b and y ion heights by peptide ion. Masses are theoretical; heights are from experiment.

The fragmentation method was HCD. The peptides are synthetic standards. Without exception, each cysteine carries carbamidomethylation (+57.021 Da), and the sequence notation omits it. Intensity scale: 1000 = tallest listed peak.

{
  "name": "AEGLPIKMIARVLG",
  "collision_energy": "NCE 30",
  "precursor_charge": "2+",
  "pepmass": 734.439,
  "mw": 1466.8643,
  "mz_values": [189.123,201.087,258.108,371.193,444.278,468.245,515.330,549.347,590.847,605.889,628.414,634.400,640.381,696.923,698.921,759.455,887.549,1000.634,1097.686,1267.792],
  "intensity_values": [27,149,791,139,138,34,61,817,97,33,132,201,64,134,64,342,320,75,1000,46],
  "ion": ["y2","b2","b3","b4","y8++","b5","y5","y10++","b11++","y11++","y6","y12++","b12++","b13++","y13++","y7","y8","y9","y10","y12"]
}

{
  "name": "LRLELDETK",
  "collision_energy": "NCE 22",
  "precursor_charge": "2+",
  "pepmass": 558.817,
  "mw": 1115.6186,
  "mz_values": [147.113,248.160,270.192,377.203,435.240,485.764,492.230,512.319,625.403,740.430,847.441,869.473,970.520],
  "intensity_values": [205,1000,33,344,31,52,39,78,37,506,55,912,257],
  "ion": ["y1","y2","b2","y3","b7++","b8++","y4","b4","b5","b6","y7","b7","b8"]
}

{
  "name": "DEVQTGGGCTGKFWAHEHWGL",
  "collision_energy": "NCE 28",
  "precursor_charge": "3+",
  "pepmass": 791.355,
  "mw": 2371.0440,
  "mz_values": [132.102,245.077,344.145,375.203,472.204,512.262,778.363,843.386,849.400,871.896,900.407,950.931,1014.960,1035.479,1064.495,1182.548],
  "intensity_values": [30,1000,239,79,42,130,124,85,102,87,589,955,230,53,212,59],
  "ion": ["y1","b2","b3","y3","b4","y4","y6","y14++","y7","y15++","y16++","y17++","y18++","y8","y19++","y9"]
}

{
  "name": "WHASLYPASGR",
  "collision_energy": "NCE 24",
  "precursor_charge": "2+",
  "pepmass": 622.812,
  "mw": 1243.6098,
  "mz_values": [175.119,232.140,324.146,395.183,482.215,487.262,529.773,595.299,650.326,758.362,763.410,850.442,921.479],
  "intensity_values": [13,10,770,236,45,184,411,93,214,110,86,336,1000],
  "ion": ["y1","y2","b2","b3","b4","y5","y10++","b5","y6","b6","y7","y8","y9"]
}

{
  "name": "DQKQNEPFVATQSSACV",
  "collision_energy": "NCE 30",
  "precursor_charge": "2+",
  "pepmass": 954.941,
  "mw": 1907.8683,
  "mz_values": [244.093,278.117,349.154,372.188,436.186,500.246,523.218,543.764,579.283,614.289,651.277,743.332,752.324,823.361,840.385,922.430,987.453,1069.498,1086.521,1157.559,1166.551],
  "intensity_values": [117,1000,126,64,51,278,129,65,81,122,110,395,131,121,52,50,132,136,296,153,163],
  "ion": ["b2","y2","y3","b3","y4","b4","y5","b9++","b10++","b5","y6","b6","y7","y8","b7","y9","b8","y10","b9","b10","y11"]
}

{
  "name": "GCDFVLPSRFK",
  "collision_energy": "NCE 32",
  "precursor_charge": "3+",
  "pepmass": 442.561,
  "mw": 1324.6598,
  "mz_values": [147.113,218.059,294.181,317.687,333.086,374.229,423.763,480.155,497.298,537.314,554.811,579.223,634.367,747.451,846.520],
  "intensity_values": [15,95,7,207,98,59,17,47,5,104,21,43,1000,262,81],
  "ion": ["y1","b2","y2","y5++","b3","y6++","y7++","b4","y8++","y4","y9++","b5","y5","y6","y7"]
}

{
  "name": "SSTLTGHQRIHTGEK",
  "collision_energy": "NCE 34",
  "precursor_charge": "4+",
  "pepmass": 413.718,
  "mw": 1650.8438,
  "mz_values": [147.113,167.092,175.071,276.155,333.177,369.200,388.207,421.890,434.225,459.585,484.767,493.267,553.297,571.283,581.807,632.331,684.367,688.873,739.397,840.469,968.527],
  "intensity_values": [286,28,194,49,164,80,68,210,293,72,146,28,200,305,475,1000,45,194,28,36,58],
  "ion": ["y1","y3++","b2","y2","y3","y9+++","y10+++","y11+++","y4","y12+++","y8++","y13+++","y9++","y5","y10++","y11++","y6","y12++","y13++","y7","y8"]
}